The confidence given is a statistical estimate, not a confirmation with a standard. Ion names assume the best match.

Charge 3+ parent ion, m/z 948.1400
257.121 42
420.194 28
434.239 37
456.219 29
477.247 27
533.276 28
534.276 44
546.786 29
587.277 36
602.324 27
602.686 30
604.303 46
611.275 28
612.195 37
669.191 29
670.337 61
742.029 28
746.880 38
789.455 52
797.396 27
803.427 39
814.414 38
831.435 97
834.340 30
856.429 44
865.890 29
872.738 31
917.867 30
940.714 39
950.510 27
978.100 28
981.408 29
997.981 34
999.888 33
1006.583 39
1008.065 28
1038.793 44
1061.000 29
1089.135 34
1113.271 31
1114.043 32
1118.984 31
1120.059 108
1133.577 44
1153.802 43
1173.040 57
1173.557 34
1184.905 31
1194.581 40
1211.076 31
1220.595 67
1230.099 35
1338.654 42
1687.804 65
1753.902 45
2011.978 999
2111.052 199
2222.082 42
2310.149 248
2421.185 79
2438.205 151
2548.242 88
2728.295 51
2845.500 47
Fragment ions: internal QQAQ = 456.219, b4 = 533.276, b5-17 = 587.277, b5 = 604.303, y7 = 789.455, b7-17 = 814.414, b7 = 831.435, y17-17(2+) = 997.981, y19(2+) = 1120.059, y21-17(2+) = 1211.076, y11 = 1338.654, y17 = 2011.978, y18 = 2111.052, y19-17 = 2222.082, y20 = 2310.149, y21-17 = 2421.185, y21 = 2438.205, y22-18 = 2548.242
Top hit: LYQQAQVPSVDFQC[Carbamidomethyl]FLETNEGLKK
Confidence in the match: 0.90
Alternatives: none in contention
Monoisotopic mass: 2841.4007 Da
Mass error: -0.9 ppm
Explained intensity: 58%
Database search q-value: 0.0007
From protein: Trimethyllysine dioxygenase, mitochondrial (Tmlhe, Q91ZE0)
Order not fixed by the main ion series: L1-Q3, P8-Q13, C14-E17, T18-K24

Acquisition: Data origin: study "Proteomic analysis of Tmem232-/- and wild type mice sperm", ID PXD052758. Source species: Mus musculus. Sample details: material: sperm from caudal epididymis; time: 8 weeks old; multiplexed genotypes: Tmem232 knockout and wild type. The digest was prepared with trypsin. MS used: timsTOF Pro. The software merged each recognised isotope cluster into one peak at charge 1.